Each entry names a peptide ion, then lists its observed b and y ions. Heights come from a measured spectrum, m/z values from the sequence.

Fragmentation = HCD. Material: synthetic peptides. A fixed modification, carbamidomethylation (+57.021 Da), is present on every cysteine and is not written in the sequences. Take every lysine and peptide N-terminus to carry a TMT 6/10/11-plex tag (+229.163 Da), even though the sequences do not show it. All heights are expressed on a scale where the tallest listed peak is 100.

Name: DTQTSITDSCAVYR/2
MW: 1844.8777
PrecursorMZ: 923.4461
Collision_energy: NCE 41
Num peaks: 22
175.1190 100 y1
338.1823 18 y2
345.1971 42 b1
437.2507 4 y3
446.2448 18 b2
508.2878 7 y4
574.3034 24 b3
668.3185 12 y5
675.3511 15 b4
755.3505 74 y6
762.3831 36 b5
870.3774 6 y7
875.4672 18 b6
971.4251 8 y8
976.5148 6 b7
1084.5092 5 y9
1091.5417 11 b8
1171.5413 9 y10
1272.5889 6 y11
1338.6045 4 b10
1400.6475 3 y12
1501.6952 11 y13

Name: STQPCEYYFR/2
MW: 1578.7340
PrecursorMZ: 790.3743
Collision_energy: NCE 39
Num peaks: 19
175.1190 63 y1
317.2022 37 b1
322.1874 18 y2
389.1819 1 y5++
418.2499 35 b2
485.2507 13 y3
517.7236 2 y7++
546.3085 100 b3
643.3613 2 b4
648.3140 38 y4
777.3566 8 y5
803.3919 13 b5
932.4345 43 b6
937.3873 5 y6
1034.4401 44 y7
1095.4978 19 b7
1162.4987 8 y8
1258.5612 6 b8
1263.5463 10 y9

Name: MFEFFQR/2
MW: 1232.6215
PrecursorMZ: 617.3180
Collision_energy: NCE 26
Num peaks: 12
175.1190 91 y1
303.1775 6 y2
361.2107 51 b1
450.2459 6 y3
508.2791 15 b2
597.3143 80 y4
637.3217 100 b3
726.3569 13 y5
784.3901 85 b4
873.4254 51 y6
931.4586 69 b5
1059.5171 58 b6

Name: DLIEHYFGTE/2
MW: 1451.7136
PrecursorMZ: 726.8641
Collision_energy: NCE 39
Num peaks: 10
148.0604 11 y1
249.1081 10 y2
345.1971 22 b1
419.2370 100 b5++
458.2812 30 b2
500.7687 6 b6++
571.3653 30 b3
602.8137 1 b8++
700.4079 87 b4
837.4668 11 b5

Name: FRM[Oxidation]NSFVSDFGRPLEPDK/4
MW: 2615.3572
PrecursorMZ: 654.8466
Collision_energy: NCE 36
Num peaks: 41
267.1735 9 b2++
294.6814 12 y3++
340.6912 1 b3++
376.2757 54 y1
377.2386 2 b1
397.7127 2 b4++
441.2287 4 b5++
464.2711 5 y6++
491.3027 10 y2
514.7629 6 b6++
542.3217 1 y7++
563.9505 12 b12+++
564.2971 14 b7++
570.8323 7 y8++
588.3555 77 y3
607.8131 2 b8++
608.3228 1 y14+++
644.3666 100 y9++
646.3370 10 y15+++
665.3266 26 b9++
677.0103 8 b15+++
701.8801 15 y10++
717.3980 12 y4
738.8608 3 b10++
745.3961 61 y11++
747.3826 1 y17+++
747.7035 4 b17+++
767.3715 3 b11++
794.4181 9 b4
794.9302 29 y12++
830.4821 3 y5
845.4221 2 b12++
868.4645 13 y13++
911.9805 5 y14++
927.5349 34 y6
950.4905 1 b14++
969.0020 8 y15++
1015.0118 2 b15++
1028.5186 2 b6
1042.5197 1 y16++
1120.5702 3 y17++

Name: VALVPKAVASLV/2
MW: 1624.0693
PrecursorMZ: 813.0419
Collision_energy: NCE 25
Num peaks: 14
329.2386 23 b1
400.2757 13 b2
513.3598 23 b3
533.8730 6 b6++
569.3916 14 b7++
612.4282 78 b4
618.9258 37 b8++
654.4444 40 b9++
697.9604 37 b10++
754.5024 100 b11++
1013.6556 61 y8
1112.7241 15 y9
1225.8081 5 y10
1296.8452 13 y11

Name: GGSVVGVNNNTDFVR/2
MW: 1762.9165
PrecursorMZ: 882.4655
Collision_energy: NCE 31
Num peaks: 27
175.1190 40 y1
274.1874 6 y2
287.1917 12 b1
344.2131 10 b2
421.2558 100 y3
431.2452 26 b3
530.3136 60 b4
536.2827 7 y4
629.3820 59 b5
637.3304 5 y5
686.4034 26 b6
751.3734 6 y6
785.4719 34 b7
865.4163 10 y7
899.5148 12 b8
979.4592 14 y8
1013.5577 6 b9
1078.5276 4 y9
1127.6007 4 b10
1135.5491 26 y10
1228.6483 1 b11
1234.6174 12 y11
1333.6859 2 y12
1343.6753 14 b12
1420.7179 1 y13
1477.7394 1 y14
1589.8121 2 b14

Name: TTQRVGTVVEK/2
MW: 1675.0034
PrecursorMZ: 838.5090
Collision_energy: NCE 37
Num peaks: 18
331.2179 22 b1
376.2757 100 y1
432.2656 7 b2
505.3183 46 y2
560.3242 12 b3
604.3867 24 y3
622.8798 10 y9++
650.8748 24 b10++
673.4037 10 y10++
703.4551 10 y4
716.4252 24 b4
804.5028 7 y5
815.4937 17 b5
861.5243 37 y6
960.5927 32 y7
1072.6312 10 b8
1171.6996 10 b9
1300.7422 44 b10